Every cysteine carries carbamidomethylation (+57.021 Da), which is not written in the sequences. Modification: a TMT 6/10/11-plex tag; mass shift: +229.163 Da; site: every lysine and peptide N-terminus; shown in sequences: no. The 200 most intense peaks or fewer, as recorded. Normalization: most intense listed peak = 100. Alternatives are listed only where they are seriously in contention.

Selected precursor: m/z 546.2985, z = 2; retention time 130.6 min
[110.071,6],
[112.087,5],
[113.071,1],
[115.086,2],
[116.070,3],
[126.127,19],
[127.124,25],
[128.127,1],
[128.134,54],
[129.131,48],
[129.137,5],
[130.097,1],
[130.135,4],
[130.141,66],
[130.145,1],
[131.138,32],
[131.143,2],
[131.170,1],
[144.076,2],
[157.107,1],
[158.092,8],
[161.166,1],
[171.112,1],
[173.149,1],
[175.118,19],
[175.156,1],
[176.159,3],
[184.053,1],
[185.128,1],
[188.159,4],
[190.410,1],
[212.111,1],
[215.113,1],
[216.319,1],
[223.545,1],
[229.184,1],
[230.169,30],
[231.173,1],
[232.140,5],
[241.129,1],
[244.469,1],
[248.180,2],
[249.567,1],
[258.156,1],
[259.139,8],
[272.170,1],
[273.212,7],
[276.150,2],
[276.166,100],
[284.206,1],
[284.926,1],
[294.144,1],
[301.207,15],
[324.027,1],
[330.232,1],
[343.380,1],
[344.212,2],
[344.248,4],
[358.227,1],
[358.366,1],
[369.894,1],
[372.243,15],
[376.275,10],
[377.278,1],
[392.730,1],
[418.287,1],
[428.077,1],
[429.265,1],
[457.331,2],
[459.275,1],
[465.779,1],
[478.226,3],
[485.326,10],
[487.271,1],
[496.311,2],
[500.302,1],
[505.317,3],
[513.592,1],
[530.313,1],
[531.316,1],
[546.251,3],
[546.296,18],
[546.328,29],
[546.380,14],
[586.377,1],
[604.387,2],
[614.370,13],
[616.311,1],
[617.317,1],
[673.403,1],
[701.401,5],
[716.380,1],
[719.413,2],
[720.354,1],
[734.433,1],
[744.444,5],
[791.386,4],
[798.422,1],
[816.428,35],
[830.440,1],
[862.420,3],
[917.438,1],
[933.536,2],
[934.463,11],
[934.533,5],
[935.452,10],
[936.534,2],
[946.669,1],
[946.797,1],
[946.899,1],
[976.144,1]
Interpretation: AALESDTR (99%)
PTMs: only the fixed ones; Elemental formula: C42[13C]4H79N12[15N]O17; Calculated monoisotopic mass: 1090.5821 Da; Share of listed intensity explained: 76%; Backbone bonds with an ion: 7 of 7; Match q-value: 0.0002; Species: Chlamydomonas reinhardtii; Order not fixed by the main ion series: none
Assignments: 175.12 y1 | 276.17 y2 | 478.23 y4 | 720.35 y6 | 791.39 y7 | 301.21 b1 | 372.24 b2 | 485.33 b3 | 614.37 b4 | 701.40 b5 | 816.43 b6 | 157.11 y1-H2O | 158.09 y1-NH3 | 258.16 y2-H2O | 259.14 y2-NH3 | 798.42 b6-H2O | 273.21 a1 | 344.25 a2 | 457.33 a3 | 586.38 a4 | 673.40 a5 | 546.30 precursor++ | 185.13 internal AL | 112.09 Imm-R-NH3 | 230.17 intact tag | 126.13 reporter ion | 127.12 reporter ion | 128.13 reporter ion | 128.13 reporter ion | 129.13 reporter ion | 129.14 reporter ion | 130.14 reporter ion | 130.14 reporter ion | 130.15 reporter ion | 131.14 reporter ion | 131.14 reporter ion | 231.17 intact tag M+1

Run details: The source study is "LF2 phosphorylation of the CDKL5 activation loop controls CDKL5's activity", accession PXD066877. Source species: Chlamydomonas reinhardtii. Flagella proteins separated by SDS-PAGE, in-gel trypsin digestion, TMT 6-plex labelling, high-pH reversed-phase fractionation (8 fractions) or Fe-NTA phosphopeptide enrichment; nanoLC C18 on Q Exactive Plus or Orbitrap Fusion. The sample: method: TMT 6-plex, Q Exactive Plus. The proteins underwent trypsin digestion. These are HCD spectra.